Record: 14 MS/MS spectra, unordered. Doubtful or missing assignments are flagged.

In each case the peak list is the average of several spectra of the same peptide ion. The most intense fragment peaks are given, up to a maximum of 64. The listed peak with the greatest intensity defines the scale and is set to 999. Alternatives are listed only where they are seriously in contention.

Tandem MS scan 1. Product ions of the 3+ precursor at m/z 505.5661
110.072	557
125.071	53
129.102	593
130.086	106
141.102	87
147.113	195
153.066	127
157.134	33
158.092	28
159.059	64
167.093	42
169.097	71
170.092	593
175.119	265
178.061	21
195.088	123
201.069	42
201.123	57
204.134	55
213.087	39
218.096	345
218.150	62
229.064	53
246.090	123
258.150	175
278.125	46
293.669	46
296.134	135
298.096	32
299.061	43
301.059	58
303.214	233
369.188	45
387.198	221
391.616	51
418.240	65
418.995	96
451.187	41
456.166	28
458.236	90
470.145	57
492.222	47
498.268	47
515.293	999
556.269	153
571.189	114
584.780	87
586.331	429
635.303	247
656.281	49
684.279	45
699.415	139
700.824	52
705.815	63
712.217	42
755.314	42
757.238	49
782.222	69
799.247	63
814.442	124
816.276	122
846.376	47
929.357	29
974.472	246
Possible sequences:
* NMTGHC[Carbamidomethyl]DIAPDRK (confidence 0.99)
Calculated mass: 1513.6766 Da | Explained intensity: 70% | Cleavages seen: 12 of 12 | Protein: 1,6-anhydro-N-acetylmuramyl-L-alanine amidase AmpD (ampD, P13016) | Position in protein: 150-162
Peak labels: {"147.113": "y1+ +K", "303.214": "y2+ +R", "418.240": "y3+ +D", "515.293": "y4+ +P", "258.150": "y4++", "586.331": "y5+ +A", "293.669": "y5++", "699.415": "y6+ +I", "814.442": "y7+ +D", "974.472": "y8+ +C[Carbamidomethyl]", "556.269": "y9++ +H", "584.780": "y10++ +G", "635.303": "y11++ +T", "700.824": "y12++ +M", "246.090": "b2+ +NM", "816.276": "b7+", "929.357": "b8+ +I", "129.102": "y1-H2O+", "130.086": "y1-NH3+", "498.268": "y4-NH3+", "229.064": "b2-NH3+", "799.247": "b7-NH3+", "218.096": "a2+", "141.102": "internal-AP-CO", "167.093": "internal-GH-CO", "169.097": "internal-AP", "195.088": "internal-GH", "213.087": "internal-PD", "278.125": "internal-TGH-H2O", "296.134": "internal-TGH", "298.096": "internal-HC[Carbamidomethyl]", "369.188": "internal-PDR", "456.166": "internal-TGHC[Carbamidomethyl]", "470.145": "internal-GHC[Carbamidomethyl]D", "110.072": "Imm-H"}

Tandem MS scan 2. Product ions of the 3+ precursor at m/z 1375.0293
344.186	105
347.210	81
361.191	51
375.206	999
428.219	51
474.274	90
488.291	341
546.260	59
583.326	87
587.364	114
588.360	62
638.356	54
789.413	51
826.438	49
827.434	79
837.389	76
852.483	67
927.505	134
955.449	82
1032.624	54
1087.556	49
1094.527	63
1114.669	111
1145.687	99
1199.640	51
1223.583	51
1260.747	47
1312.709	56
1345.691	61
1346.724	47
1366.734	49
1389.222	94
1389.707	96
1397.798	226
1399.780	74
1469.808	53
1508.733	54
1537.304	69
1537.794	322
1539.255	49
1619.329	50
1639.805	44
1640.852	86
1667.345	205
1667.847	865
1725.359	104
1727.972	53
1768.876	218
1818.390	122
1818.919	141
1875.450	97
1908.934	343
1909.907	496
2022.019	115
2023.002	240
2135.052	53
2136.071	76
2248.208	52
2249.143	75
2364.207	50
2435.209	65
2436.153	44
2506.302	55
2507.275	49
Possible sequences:
* NFIIVSDPYPTVSALAADLILPTAMWVEKEGAYGN[Deamidated]AER (confidence 0.90)
Calculated mass: 4122.0660 Da | Explained intensity: 61% | Cleavages seen: 16 of 37 | Protein: Periplasmic nitrate reductase (napA, P33937) | Position in protein: 503-540
Peak labels: {"1909.907": "y17+", "955.449": "y17++", "2023.002": "y18+ +L", "2136.071": "y19+ +I", "2249.143": "y20+ +L", "2364.207": "y21+ +D", "2435.209": "y22+ +A", "2506.302": "y23+ +A", "1345.691": "y25++ +AL", "1389.222": "y26++ +S", "1537.794": "y29++ +PTV", "1619.329": "y30++ +Y", "1667.847": "y31++ +P", "1725.359": "y32++ +D", "1768.876": "y33++ +S", "1818.390": "y34++ +V", "375.206": "b3+ +NFI", "488.291": "b4+ +I", "587.364": "b5+ +V", "789.413": "b7+ +SD", "1346.724": "b12+", "347.210": "a3+", "588.360": "b5+ 13C", "1389.707": "y26++ 13C", "1818.919": "y34++ 13C", "2507.275": "y23+ 13C"}

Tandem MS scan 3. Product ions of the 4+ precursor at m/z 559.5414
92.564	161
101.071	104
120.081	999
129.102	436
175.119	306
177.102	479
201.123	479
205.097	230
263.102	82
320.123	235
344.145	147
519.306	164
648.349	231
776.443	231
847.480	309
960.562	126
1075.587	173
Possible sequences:
* NSQGELVGFDIDLAKELCKR (confidence 0.90)
Calculated mass: 2234.1365 Da | Explained intensity: 78% | Cleavages seen: 7 of 19 | Protein: Histidine-binding periplasmic protein (hisJ, P0AEU0) | Position in protein: 43-62
Peak labels: {"175.119": "y1+ +R", "519.306": "y4+ +LCK", "648.349": "y5+ +E", "776.443": "y6+ +K", "847.480": "y7+ +A", "960.562": "y8+ +L", "1075.587": "y9+ +D", "177.102": "internal-GF-CO", "205.097": "internal-GF", "263.102": "internal-FD", "320.123": "internal-GFD", "344.145": "internal-DID", "101.071": "Imm-Q", "120.081": "Imm-F"}

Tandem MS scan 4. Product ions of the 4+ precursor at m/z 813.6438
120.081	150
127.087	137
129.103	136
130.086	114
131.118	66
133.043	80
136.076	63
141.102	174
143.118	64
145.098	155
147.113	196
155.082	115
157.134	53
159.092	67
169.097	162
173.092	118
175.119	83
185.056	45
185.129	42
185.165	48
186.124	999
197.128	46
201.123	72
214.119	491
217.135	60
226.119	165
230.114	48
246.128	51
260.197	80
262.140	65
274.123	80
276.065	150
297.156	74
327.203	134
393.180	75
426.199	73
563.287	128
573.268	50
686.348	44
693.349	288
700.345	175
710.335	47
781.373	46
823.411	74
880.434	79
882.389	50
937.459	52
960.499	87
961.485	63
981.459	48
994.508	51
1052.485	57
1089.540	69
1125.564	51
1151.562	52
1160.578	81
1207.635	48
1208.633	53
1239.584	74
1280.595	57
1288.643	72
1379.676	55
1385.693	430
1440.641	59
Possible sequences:
* NVIC[Carbamidomethyl]DIDGVLMHDN[Deamidated]VAVPGAAEFLHGIMDK (confidence 0.90)
Calculated mass: 3250.5461 Da | Explained intensity: 66% | Cleavages seen: 12 of 29 | Protein: Ribonucleotide monophosphatase NagD (nagD, P0AF24) | Position in protein: 5-34
Peak labels: {"147.113": "y1+ +K", "262.140": "y2+ +D", "393.180": "y3+ +M", "563.287": "y5+ +GI", "700.345": "y6+ +H", "960.499": "y8+ +FL", "1089.540": "y9+ +E", "1160.578": "y10+ +A", "1288.643": "y12+ +GA", "1385.693": "y13+ +P", "693.349": "y13++", "214.119": "b2+ +NV", "327.203": "b3+ +I", "129.103": "y1-H2O+", "130.086": "y1-NH3+", "186.124": "a2+", "127.087": "internal-PG-CO", "155.082": "internal-PG", "197.128": "internal-VP", "226.119": "internal-PGA", "246.128": "internal-IC[Carbamidomethyl]-CO", "274.123": "internal-IC[Carbamidomethyl]", "276.065": "internal-C[Carbamidomethyl]D", "297.156": "internal-PGAA", "426.199": "internal-PGAAE", "573.268": "internal-PGAAEF", "120.081": "Imm-F", "133.043": "Imm-C(cam)"}

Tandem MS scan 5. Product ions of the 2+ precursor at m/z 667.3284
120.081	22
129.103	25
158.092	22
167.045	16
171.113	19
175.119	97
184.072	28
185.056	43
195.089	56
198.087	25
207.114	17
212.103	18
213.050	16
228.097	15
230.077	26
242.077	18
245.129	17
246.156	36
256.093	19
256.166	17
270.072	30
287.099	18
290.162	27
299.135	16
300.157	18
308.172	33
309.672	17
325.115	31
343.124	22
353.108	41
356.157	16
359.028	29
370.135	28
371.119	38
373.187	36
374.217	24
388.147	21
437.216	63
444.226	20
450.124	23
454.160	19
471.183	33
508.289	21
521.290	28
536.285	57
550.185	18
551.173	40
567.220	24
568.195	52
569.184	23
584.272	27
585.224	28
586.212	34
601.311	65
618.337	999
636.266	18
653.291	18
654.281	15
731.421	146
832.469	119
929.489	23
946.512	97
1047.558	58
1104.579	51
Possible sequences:
* NN[Deamidated]GTNTIPFQAR (confidence 0.90)
* N[Deamidated]NGTNTIPFQAR (confidence 0.05)
Calculated mass: 1332.6422 Da | Explained intensity: 66% | Cleavages seen: 9 of 11 | Protein: Type-1 fimbrial protein, A chain (fimA, P04128) | Position in protein: 148-159
Peak labels (top candidate): {"175.119": "y1+ +R", "246.156": "y2+ +A", "374.217": "y3+ +Q", "618.337": "y5+ +PF", "731.421": "y6+ +I", "832.469": "y7+ +T", "946.512": "y8+ +N", "1047.558": "y9+ +T", "1104.579": "y10+ +G", "230.077": "b2+ +NN[Deamidated]", "287.099": "b3+ +G", "388.147": "b4+ +T", "158.092": "y1-NH3+", "601.311": "y5-NH3+", "929.489": "y8-NH3+", "213.050": "b2-NH3+", "270.072": "b3-NH3+", "370.135": "b4-H2O+", "371.119": "b4-NH3+", "585.224": "b6-H2O+", "586.212": "b6-NH3+", "245.129": "internal-PF", "373.187": "internal-PFQ", "444.226": "internal-PFQA", "120.081": "Imm-F"}

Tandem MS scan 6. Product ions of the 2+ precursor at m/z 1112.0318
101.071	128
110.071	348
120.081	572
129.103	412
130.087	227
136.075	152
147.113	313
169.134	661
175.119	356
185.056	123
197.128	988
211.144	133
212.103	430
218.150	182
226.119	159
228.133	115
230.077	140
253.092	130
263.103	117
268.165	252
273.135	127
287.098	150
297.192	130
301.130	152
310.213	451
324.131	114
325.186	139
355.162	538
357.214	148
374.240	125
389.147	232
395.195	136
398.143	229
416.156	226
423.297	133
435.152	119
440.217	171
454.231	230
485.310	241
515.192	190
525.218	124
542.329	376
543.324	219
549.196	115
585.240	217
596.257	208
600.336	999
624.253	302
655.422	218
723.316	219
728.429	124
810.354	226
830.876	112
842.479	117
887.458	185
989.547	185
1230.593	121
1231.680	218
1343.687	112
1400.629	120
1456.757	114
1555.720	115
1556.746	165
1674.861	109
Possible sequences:
* NN[Deamidated]GFDGTDAVLEFNKPEQVK (confidence 0.90)
* N[Deamidated]NGFDGTDAVLEFNKPEQVK (confidence 0.05)
Calculated mass: 2222.0491 Da | Explained intensity: 35% | Cleavages seen: 10 of 19 | Protein: sn-glycerol-3-phosphate-binding periplasmic protein UgpB (ugpB, P0AG80) | Position in protein: 213-232
Peak labels (top candidate): {"147.113": "y1+ +K", "374.240": "y3+ +QV", "600.336": "y5+ +PE", "728.429": "y6+ +K", "842.479": "y7+ +N", "989.547": "y8+ +F", "1231.680": "y10+ +LE", "1674.861": "y15+", "230.077": "b2+ +NN[Deamidated]", "287.098": "b3+ +G", "549.196": "b5+ +FD", "129.103": "y1-H2O+", "130.087": "y1-NH3+", "357.214": "y3-NH3+", "416.156": "b4-H2O+", "355.162": "internal-PEQ", "435.152": "internal-N[Deamidated]GFD", "454.231": "internal-PEQV", "101.071": "Imm-Q", "120.081": "Imm-F"}

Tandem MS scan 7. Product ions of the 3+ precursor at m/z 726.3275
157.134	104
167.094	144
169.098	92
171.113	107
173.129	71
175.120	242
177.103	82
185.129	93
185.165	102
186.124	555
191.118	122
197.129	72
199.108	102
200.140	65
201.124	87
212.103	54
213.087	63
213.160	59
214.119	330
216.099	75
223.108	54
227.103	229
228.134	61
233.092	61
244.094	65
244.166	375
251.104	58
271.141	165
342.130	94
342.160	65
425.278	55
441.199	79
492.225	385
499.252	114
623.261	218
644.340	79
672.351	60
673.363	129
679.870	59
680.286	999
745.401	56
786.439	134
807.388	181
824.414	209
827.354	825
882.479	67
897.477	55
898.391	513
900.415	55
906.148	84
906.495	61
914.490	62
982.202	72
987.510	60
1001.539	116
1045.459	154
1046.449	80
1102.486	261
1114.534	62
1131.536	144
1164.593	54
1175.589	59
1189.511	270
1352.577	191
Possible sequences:
* N[Deamidated]VGIDPEVYSGFAFGMGMER (confidence 0.99)
Calculated mass: 2175.9605 Da | Explained intensity: 52% | Cleavages seen: 10 of 19 | Protein: Phenylalanine--tRNA ligase alpha subunit (pheS, P08312) | Position in protein: 282-301
Peak labels: {"175.120": "y1+ +R", "492.225": "y4+ +GME", "623.261": "y5+ +M", "680.286": "y6+ +G", "827.354": "y7+ +F", "898.391": "y8+ +A", "1045.459": "y9+ +F", "1102.486": "y10+ +G", "1189.511": "y11+ +S", "1352.577": "y12+ +Y", "807.388": "b8-H2O+", "171.113": "internal-GI", "199.108": "internal-PE-CO", "213.087": "internal-DP", "223.108": "internal-YS-CO", "227.103": "internal-PE", "233.092": "internal-YS-H2O", "251.104": "internal-YS", "342.130": "internal-DPE", "441.199": "internal-DPEV", "1046.449": "y9+ 13C"}

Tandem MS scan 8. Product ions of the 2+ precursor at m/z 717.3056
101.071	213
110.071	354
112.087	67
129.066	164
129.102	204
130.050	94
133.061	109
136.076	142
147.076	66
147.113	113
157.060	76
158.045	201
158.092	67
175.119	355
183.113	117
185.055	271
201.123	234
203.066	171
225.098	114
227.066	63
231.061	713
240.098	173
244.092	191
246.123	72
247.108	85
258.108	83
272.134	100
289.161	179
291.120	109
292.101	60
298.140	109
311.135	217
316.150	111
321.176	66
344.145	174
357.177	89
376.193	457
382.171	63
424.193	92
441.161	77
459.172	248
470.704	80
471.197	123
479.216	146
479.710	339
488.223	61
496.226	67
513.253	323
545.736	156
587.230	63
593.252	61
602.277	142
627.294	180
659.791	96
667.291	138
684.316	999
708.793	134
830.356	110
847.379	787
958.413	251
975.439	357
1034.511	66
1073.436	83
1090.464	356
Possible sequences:
* N[Deamidated]DLDQYGNHSNR (confidence 0.99)
Calculated mass: 1432.5967 Da | Explained intensity: 74% | Cleavages seen: 11 of 11 | Protein: Trimethylamine-N-oxide reductase 1 (torA, P33225) | Position in protein: 534-545
Peak labels: {"175.119": "y1+ +R", "289.161": "y2+ +N", "376.193": "y3+ +S", "513.253": "y4+ +H", "627.294": "y5+ +N", "684.316": "y6+ +G", "847.379": "y7+ +Y", "424.193": "y7++", "975.439": "y8+ +Q", "488.223": "y8++", "1090.464": "y9+ +D", "545.736": "y9++", "602.277": "y10++ +L", "659.791": "y11++ +D", "231.061": "b2+ +N[Deamidated]D", "344.145": "b3+ +L", "459.172": "b4+ +D", "587.230": "b5+ +Q", "158.092": "y1-NH3+", "272.134": "y2-NH3+", "496.226": "y4-NH3+", "667.291": "y6-NH3+", "830.356": "y7-NH3+", "958.413": "y8-NH3+", "479.216": "y8-H2O++", "479.710": "y8-NH3++", "1073.436": "y9-NH3+", "441.161": "b4-H2O+", "203.066": "a2+", "316.150": "a3+", "708.793": "parent-NH3++", "225.098": "internal-HS", "244.092": "internal-DQ", "357.177": "internal-LDQ", "101.071": "Imm-Q", "110.071": "Imm-H", "112.087": "Imm-R-NH3", "136.076": "Imm-Y"}

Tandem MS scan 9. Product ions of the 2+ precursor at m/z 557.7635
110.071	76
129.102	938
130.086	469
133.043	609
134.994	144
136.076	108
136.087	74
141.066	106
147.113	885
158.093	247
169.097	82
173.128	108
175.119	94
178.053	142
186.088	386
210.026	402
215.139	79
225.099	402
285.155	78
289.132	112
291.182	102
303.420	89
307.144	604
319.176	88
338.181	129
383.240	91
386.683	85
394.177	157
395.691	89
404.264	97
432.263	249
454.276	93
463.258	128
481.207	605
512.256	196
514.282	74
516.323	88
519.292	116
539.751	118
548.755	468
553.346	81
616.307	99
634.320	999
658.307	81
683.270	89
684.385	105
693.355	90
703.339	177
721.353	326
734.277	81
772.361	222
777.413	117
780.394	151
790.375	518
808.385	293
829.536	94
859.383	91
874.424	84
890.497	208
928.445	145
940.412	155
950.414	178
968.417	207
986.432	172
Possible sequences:
* N[Deamidated]ADEMVAHVK (confidence 0.99)
Calculated mass: 1113.5125 Da | Explained intensity: 28% | Cleavages seen: 6 of 9
Peak labels: {"147.113": "y1+ +K", "383.240": "y3+ +HV", "454.276": "y4+ +A", "553.346": "y5+ +V", "684.385": "y6+ +M", "928.445": "y8+ +DE", "968.417": "b9+", "129.102": "y1-H2O+", "130.086": "y1-NH3+", "950.414": "b9-H2O+", "940.412": "a9+", "548.755": "parent-H2O++", "110.071": "Imm-H"}

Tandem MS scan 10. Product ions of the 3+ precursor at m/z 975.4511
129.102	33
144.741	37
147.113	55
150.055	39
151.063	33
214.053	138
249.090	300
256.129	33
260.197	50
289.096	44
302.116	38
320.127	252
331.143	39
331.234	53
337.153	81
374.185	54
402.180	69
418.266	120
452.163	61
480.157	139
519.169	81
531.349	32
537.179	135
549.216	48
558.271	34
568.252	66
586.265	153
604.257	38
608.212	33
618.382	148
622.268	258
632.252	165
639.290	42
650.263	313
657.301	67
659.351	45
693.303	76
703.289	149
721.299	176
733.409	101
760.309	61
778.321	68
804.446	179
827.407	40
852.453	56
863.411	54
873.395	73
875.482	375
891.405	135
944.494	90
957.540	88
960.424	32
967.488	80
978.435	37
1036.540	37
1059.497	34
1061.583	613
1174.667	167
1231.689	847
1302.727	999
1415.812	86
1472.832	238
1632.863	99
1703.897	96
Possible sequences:
* NNPWHNVNGSNFPYFDSLQFADNVK (confidence 0.60)
* SLQARGFASGM[Oxidation]EARQGGDNFAGSVHDSR (confidence 0.10)
Peak labels (top candidate): {"147.113": "y1+ +K", "129.102": "y1-H2O+", "632.252": "b5-NH3+"}

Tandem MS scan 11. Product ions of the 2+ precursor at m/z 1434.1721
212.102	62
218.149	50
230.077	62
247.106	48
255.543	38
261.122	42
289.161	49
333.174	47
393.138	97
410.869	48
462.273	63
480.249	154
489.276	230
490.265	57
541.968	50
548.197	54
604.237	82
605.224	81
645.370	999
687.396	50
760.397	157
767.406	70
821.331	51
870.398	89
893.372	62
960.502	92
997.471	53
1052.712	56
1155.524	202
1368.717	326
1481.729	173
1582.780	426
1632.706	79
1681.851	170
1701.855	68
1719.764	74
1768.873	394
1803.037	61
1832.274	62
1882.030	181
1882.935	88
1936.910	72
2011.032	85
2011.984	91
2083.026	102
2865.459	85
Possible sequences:
* N[Deamidated]DYQTYAELSVTNPYFTVDGVSLGGR (confidence 0.70)
* NDYQ[Deamidated]TYAELSVTNPYFTVDGVSLGGR (confidence 0.20)
Protein: Outer membrane protein assembly factor BamA (bamA, P0A940) | Position in protein: 463-488
Peak labels (top candidate): {"289.161": "y3+ +GGR", "489.276": "y5+ +SL", "645.370": "y7+ +GV", "760.397": "y8+ +D", "960.502": "y10+ +TV", "1481.729": "y14+", "1582.780": "y15+ +T", "1681.851": "y16+ +V", "1768.873": "y17+ +S", "2011.032": "y19+ +EL", "997.471": "y19-NH3++", "605.224": "b5-H2O+", "212.102": "internal-NP", "261.122": "internal-PY"}

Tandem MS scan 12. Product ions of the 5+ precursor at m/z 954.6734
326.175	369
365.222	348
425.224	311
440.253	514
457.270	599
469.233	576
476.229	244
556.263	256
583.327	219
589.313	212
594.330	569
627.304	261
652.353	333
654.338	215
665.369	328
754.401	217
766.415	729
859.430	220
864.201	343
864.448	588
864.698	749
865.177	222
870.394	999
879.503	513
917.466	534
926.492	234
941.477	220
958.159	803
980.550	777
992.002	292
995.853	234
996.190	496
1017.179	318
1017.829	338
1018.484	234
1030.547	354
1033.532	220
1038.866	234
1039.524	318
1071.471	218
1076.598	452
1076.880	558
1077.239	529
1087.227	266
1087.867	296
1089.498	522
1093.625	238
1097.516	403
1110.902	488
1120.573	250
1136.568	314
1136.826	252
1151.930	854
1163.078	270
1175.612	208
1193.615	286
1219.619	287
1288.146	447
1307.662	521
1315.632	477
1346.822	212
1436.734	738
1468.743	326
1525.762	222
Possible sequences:
* NLPPMVMAN[Deamidated]EFAPELELPTVHIDNLTAAFDAVNYLYEQGHKR (confidence 0.80)
* NLPPMVMANEFAPELELPTVHIDN[Deamidated]LTAAFDAVNYLYEQGHKR (confidence 0.05)
Protein: HTH-type transcriptional repressor CytR (cytR, P0ACN7) | Position in protein: 145-186
Peak labels (top candidate): {"754.401": "y6+", "917.466": "y7+ +Y", "1030.547": "y8+ +L", "1193.615": "y9+ +Y", "1307.662": "y10+ +N", "654.338": "y10++", "941.477": "y16++", "992.002": "y17++ +T", "1163.078": "y20++ +DNL", "1219.619": "y21++ +I", "1288.146": "y22++ +H", "1436.734": "y25++ +PTV", "958.159": "y25+++", "995.853": "y26+++ +L", "1038.866": "y27+++ +E", "1151.930": "y30+++ +PEL", "1175.612": "y31+++ +A", "652.353": "b6+", "1039.524": "y18-H2O++", "425.224": "internal-PPMV", "469.233": "internal-PELE", "556.263": "internal-PPMVM", "627.304": "internal-PPMVMA", "996.190": "y26+++ 13C"}

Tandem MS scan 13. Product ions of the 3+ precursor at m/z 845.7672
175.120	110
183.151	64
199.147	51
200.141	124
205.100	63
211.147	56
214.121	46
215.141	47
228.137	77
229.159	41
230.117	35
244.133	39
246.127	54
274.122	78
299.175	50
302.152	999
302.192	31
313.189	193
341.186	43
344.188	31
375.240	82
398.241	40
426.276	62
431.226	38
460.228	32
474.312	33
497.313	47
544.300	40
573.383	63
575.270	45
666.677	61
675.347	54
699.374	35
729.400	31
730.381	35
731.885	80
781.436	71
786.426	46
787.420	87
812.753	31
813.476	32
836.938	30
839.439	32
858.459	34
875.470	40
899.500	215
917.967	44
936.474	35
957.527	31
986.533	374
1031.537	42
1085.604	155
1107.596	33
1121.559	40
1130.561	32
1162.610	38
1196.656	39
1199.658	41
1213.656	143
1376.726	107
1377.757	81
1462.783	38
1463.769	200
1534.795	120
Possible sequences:
* M[Oxidation]VN[Deamidated]GRVVN[Deamidated]IASYQVSPNDVVSIR (confidence 0.99)
Calculated mass: 2534.2799 Da | Explained intensity: 34% | Cleavages seen: 12 of 22 | Protein: Small ribosomal subunit protein uS4 (rpsD, P0A7V8) | Position in protein: 124-146
Peak labels: {"175.120": "y1+ +R", "375.240": "y3+ +SI", "474.312": "y4+ +V", "573.383": "y5+ +V", "899.500": "y8+ +PND", "986.533": "y9+ +S", "1085.604": "y10+ +V", "1213.656": "y11+ +Q", "1376.726": "y12+ +Y", "1463.769": "y13+ +S", "1534.795": "y14+ +A", "575.270": "b5+", "1031.537": "b19++", "1196.656": "y11-NH3+", "858.459": "b16-H2O++"}

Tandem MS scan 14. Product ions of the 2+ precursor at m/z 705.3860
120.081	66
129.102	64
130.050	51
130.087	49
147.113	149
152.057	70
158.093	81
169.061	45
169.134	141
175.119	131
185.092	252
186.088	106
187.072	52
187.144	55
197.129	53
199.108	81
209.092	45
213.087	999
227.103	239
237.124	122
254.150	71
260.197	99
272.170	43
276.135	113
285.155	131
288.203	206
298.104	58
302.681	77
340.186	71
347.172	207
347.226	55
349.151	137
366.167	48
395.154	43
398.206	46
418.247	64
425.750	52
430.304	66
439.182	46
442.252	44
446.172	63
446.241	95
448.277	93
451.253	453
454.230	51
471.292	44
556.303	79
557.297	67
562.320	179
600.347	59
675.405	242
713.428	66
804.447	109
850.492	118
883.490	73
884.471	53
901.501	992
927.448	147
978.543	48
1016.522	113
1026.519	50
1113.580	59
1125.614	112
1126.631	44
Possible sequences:
* NAVFQHIQSLPR (confidence 0.90)
Calculated mass: 1408.7575 Da | Explained intensity: 14% | Cleavages seen: 8 of 11
Peak labels: {"175.119": "y1+ +R", "272.170": "y2+ +P", "600.347": "y5+ +QSL", "713.428": "y6+ +I", "850.492": "y7+ +H", "425.750": "y7++", "978.543": "y8+ +Q", "1125.614": "y9+ +F", "186.088": "b2+ +NA", "285.155": "b3+ +V", "169.061": "b2-NH3+", "158.093": "a2+", "120.081": "Imm-F", "1126.631": "y9+ 13C"}

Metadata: Organism: Escherichia coli. Ion dissociation was performed by HCD.